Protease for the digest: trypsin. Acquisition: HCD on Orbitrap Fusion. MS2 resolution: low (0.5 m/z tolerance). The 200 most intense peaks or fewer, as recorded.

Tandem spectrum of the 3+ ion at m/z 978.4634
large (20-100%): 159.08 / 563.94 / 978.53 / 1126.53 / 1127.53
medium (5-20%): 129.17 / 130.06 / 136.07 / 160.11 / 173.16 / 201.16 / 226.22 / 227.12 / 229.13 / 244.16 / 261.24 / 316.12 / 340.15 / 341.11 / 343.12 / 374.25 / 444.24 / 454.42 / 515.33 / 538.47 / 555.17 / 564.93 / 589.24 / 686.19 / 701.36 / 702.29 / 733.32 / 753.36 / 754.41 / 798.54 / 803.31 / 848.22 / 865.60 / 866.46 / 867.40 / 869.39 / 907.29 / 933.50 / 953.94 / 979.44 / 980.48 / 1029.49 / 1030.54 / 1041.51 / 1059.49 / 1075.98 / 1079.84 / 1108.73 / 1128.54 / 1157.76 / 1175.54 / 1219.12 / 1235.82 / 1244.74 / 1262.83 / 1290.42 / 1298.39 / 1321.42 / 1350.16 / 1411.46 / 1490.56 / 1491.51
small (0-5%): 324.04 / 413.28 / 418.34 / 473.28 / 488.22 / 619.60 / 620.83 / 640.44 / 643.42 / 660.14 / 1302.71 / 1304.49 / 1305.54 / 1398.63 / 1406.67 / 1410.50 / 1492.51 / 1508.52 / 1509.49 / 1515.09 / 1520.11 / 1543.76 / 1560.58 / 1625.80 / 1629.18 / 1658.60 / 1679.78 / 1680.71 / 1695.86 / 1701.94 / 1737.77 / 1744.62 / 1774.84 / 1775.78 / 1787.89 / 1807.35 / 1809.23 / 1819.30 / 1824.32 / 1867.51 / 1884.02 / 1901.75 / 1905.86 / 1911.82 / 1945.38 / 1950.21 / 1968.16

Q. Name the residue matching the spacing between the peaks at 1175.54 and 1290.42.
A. The step is 114.88; aspartate (D) has residue mass 115.03 and matches it.

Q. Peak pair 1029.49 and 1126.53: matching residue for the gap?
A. Here the gap is 97.04, a match for proline (P) with its residue mass of 97.05.

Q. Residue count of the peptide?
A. 26 amino acid residues.

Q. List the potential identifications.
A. VEMGTSNQNDVDMSWIPPETLSQINK (very strong)

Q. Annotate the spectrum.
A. 261.24 y2; 374.25 y3; 589.24 y5; 803.31 y7; 1029.49 y9; 515.33 y9^2; 1126.53 y10; 563.94 y10^2; 229.13 b2; 1175.54 b11; 1290.42 b12; 1508.52 b14; 129.17 y1-H2O; 244.16 y2-NH3; 701.36 b7-H2O; 1490.56 b14-H2O; 201.16 a2; 933.50 a9; 159.08 imm W; 1127.53 y10 M+1; 1491.51 b14-H2O M+1; 1509.49 b14 M+1

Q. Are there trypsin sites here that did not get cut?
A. It has none.

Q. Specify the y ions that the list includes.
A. y2, y3, y5, y7, y9 and y10.